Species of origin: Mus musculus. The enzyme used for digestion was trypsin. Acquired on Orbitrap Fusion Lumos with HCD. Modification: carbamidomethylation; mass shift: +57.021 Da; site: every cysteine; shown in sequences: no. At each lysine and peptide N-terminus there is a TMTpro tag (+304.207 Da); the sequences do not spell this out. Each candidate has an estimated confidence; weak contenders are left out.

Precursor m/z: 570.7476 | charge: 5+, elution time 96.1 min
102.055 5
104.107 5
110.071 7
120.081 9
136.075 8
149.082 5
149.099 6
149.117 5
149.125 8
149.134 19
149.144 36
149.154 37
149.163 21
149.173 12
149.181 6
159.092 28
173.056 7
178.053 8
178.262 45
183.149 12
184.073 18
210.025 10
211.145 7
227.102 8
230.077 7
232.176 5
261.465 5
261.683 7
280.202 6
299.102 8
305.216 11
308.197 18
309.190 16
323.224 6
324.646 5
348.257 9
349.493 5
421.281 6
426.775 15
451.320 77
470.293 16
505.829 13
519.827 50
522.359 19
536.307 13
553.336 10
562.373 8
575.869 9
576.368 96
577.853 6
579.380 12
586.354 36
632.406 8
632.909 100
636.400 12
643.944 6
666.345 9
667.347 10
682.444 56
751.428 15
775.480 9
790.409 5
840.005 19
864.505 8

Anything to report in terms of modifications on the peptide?
None to report.

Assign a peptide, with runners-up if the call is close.
KDSVLLVWEPPIIDGGAK, probability 99%

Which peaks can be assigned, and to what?
102.055 imm. E, 159.092 imm. W, 173.056 int(DG), 183.149 int(PI-28), 211.145 int(PI), 227.102 int(EP), 230.077 int(DGG), 261.683 y2^2, 305.216 cleaved tag, 308.197 int(PPI), 421.281 int(PPII), 426.775 b2^2, 451.320 y1, 470.293 b3^2, 519.827 b4^2, 522.359 y2, 536.307 int(PPIID), 576.368 b5^2, 579.380 y3, 586.354 y9^2, 632.909 b6^2, 636.400 y4, 682.444 b7^2, 751.428 y5, 775.480 b8^2, 840.005 b9^2, 864.505 y6